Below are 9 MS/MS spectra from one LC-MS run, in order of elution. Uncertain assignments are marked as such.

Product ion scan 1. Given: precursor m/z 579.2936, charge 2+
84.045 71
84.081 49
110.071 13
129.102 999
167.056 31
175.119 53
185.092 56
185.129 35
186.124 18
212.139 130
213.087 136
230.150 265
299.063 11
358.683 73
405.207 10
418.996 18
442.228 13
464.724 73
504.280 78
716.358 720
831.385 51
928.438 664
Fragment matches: 175.119 -> y1+; 716.358 -> y5+; 358.683 -> y5++; 831.385 -> y6+; 928.438 -> y7+; 464.724 -> y7++; 230.150 -> b2+; 442.228 -> b4+; 212.139 -> b2-H2O+; 185.092 -> PD-CO internal; 213.087 -> PD internal; 84.081 -> immonium K-NH3; 110.071 -> immonium H
Possible identities:
  KTPDWFAHR (less likely)

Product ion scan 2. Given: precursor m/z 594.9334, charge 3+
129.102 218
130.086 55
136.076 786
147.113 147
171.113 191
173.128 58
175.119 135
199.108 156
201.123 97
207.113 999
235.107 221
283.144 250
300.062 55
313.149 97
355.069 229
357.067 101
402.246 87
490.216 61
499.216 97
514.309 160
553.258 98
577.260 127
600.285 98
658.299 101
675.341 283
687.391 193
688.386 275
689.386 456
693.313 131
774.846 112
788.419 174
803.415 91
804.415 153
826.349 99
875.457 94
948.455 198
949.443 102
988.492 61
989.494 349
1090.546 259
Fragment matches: 175.119 -> y1+; 402.246 -> y3+; 675.341 -> y6+; 788.419 -> y7+; 948.455 -> y8+; 600.285 -> y10++; 693.313 -> y12++; 774.846 -> y13++; 235.107 -> b2+; 207.113 -> a2+; 171.113 -> IG internal; 136.076 -> immonium Y
Possible identities:
  SFYAN(deam)NHC(cam)IGTDLNR (highly likely)
  SFYANN(deam)HC(cam)IGTDLNR (less likely)
The doubt is over which residue is modified.

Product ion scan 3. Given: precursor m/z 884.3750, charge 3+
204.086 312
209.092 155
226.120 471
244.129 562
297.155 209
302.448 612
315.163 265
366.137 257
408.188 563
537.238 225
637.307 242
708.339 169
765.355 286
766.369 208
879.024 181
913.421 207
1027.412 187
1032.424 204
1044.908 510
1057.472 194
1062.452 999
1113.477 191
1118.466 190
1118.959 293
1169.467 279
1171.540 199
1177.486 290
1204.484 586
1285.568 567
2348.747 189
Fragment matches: 408.188 -> y3+; 537.238 -> y4+; 1062.452 -> y9+; 1177.486 -> y10+; 1044.908 -> y18++; 1118.466 -> y19++; 1204.484 -> y21++; 244.129 -> b2+; 315.163 -> b3+; 226.120 -> b2-H2O+; 297.155 -> b3-H2O+; 1113.477 -> b20-H2O++; 1118.959 -> y19++ iso1
Possible identities:
  DKATFGC(cam)HDGYSLDGPEEIEC(cam)TK, carrying a sodium ion in place of a proton (+21.982 Da) at an undetermined site (about even)

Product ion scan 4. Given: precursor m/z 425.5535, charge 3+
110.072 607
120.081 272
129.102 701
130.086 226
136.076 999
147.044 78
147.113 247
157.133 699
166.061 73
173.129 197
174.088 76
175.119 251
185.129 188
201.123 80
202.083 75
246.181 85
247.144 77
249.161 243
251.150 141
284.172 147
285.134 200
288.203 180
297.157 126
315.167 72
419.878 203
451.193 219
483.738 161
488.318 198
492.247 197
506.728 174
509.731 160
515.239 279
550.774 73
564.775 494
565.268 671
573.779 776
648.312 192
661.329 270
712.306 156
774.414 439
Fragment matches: none made
Possible identities: not identified

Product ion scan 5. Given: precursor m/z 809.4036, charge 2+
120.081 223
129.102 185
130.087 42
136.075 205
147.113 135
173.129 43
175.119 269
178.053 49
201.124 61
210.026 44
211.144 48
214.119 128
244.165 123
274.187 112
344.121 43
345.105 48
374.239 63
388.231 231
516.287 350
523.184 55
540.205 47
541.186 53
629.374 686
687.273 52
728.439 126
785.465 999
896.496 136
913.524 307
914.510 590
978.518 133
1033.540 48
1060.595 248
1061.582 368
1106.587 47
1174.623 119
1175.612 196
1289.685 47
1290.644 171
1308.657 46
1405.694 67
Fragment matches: 175.119 -> y1+; 274.187 -> y2+; 388.231 -> y3+; 516.287 -> y4+; 629.374 -> y5+; 728.439 -> y6+; 785.465 -> y7+; 913.524 -> y8+; 1060.595 -> y9+; 1175.612 -> y10+; 1290.644 -> y11+; 214.119 -> b3+; 896.496 -> y8-NH3+; 540.205 -> b6-H2O+; 541.186 -> b6-NH3+; 687.273 -> b7-H2O+; 345.105 -> NDN(deam) internal; 120.081 -> immonium F
Possible identities:
  GGVNDN(deam)FQGVLQNVR (more likely than not)
  GGVNDNFQ(deam)GVLQNVR (less likely)
The doubt is over which residue is modified.

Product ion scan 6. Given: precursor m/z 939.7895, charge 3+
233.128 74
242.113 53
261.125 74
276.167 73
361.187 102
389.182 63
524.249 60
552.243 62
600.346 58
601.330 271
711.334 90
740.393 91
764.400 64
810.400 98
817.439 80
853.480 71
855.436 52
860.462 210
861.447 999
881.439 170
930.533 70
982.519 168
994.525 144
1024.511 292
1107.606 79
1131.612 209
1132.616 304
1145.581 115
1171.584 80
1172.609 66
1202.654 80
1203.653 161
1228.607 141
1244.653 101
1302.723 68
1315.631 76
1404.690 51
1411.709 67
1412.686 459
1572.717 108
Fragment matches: 276.167 -> y2+; 601.330 -> y5+; 764.400 -> y6+; 861.447 -> y7+; 1024.511 -> y8+; 1171.584 -> y9+; 1228.607 -> y10+; 1315.631 -> y11+; 1412.686 -> y12+; 1572.717 -> y13+; 740.393 -> b7+; 853.480 -> b8+; 982.519 -> b9+; 1145.581 -> b10+; 1244.653 -> b11+; 1404.690 -> b12+; 233.128 -> YP-CO internal; 242.113 -> PSG internal; 261.125 -> YP internal; 389.182 -> PSGF internal; 552.243 -> PSGFY internal
Possible identities:
  LLQEGQALEYVC(cam)PSGFYPYPVQ(deam)TR with an M+1 precursor (highly likely)

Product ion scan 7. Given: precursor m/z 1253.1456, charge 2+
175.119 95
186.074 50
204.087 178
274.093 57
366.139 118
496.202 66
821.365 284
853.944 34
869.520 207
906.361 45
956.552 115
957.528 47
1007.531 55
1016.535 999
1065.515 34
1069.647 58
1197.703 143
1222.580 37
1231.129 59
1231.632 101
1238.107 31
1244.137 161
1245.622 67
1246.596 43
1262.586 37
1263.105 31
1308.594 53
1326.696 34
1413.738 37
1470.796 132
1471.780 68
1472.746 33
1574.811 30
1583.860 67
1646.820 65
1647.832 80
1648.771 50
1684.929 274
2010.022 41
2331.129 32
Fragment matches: 175.119 -> y1+; 869.520 -> y9+; 956.552 -> y10+; 1069.647 -> y11+; 1197.703 -> y13+; 1470.796 -> y16+; 1583.860 -> y17+; 1684.929 -> y18+; 496.202 -> b5+; 821.365 -> b8+; 1308.594 -> b13+; 1244.137 -> prec-H2O++
Possible identities:
  VTASDPLDTLGSEGALSPGGVASLLR + a sodium ion in place of a proton (+21.982 Da) (site open) (about even)

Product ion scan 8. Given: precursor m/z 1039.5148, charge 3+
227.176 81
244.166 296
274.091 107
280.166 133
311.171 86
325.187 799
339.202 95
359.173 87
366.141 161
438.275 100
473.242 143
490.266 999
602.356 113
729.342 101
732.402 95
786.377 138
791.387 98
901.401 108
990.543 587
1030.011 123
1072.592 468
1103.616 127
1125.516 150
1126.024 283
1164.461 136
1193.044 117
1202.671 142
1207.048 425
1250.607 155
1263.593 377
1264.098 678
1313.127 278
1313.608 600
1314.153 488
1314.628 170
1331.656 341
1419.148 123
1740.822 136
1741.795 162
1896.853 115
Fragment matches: 490.266 -> y4+; 359.173 -> b3+; 791.387 -> b6+; 1740.822 -> b15+; 1125.516 -> b20++; 1207.048 -> b21++; 1263.593 -> b22++; 1313.127 -> b23++; 473.242 -> y4-NH3+; 311.171 -> VPN internal; 325.187 -> PNL internal; 1126.024 -> b20++ iso1; 1264.098 -> b22++ iso1
Possible identities:
  VVC(cam)WFVHNNGEGLIDGVHTDYIVPNLF with an M+2 precursor (highly likely)

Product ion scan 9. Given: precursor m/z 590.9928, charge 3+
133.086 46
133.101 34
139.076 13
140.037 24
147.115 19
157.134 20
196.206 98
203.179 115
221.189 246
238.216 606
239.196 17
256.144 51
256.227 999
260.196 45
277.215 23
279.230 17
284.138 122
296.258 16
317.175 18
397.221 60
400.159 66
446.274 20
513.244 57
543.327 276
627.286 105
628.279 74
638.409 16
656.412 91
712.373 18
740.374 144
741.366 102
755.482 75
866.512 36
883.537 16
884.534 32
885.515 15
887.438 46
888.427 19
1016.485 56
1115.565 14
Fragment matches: 147.115 -> y1+; 260.196 -> y2+; 446.274 -> y3+; 543.327 -> y4+; 656.412 -> y5+; 755.482 -> y6+; 884.534 -> y7+; 400.159 -> b3+; 513.244 -> b4+; 627.286 -> b5+; 740.374 -> b6+; 887.438 -> b7+; 1016.485 -> b8+; 1115.565 -> b9+; 712.373 -> a6+; 397.221 -> LPW internal
Possible identities:
  DFHINLFQ(deam)VLPWLK (more likely than not)
  DFHINLFQVLPWLK with an M+1 precursor (less likely)
  DFHIN(deam)LFQVLPWLK (less likely)

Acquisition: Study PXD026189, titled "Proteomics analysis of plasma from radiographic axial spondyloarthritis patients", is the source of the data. Sample organism: Homo sapiens. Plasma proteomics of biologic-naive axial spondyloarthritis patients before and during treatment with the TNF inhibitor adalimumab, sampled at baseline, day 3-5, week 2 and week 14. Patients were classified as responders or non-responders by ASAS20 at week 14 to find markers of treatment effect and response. Conditions of this sample: material: depleted plasma; treatment: adalimumab; clinical group: axial spondyloarthritis, non-responder. enzyme=trypsin. Mass spectrometer used: Q Exactive HF.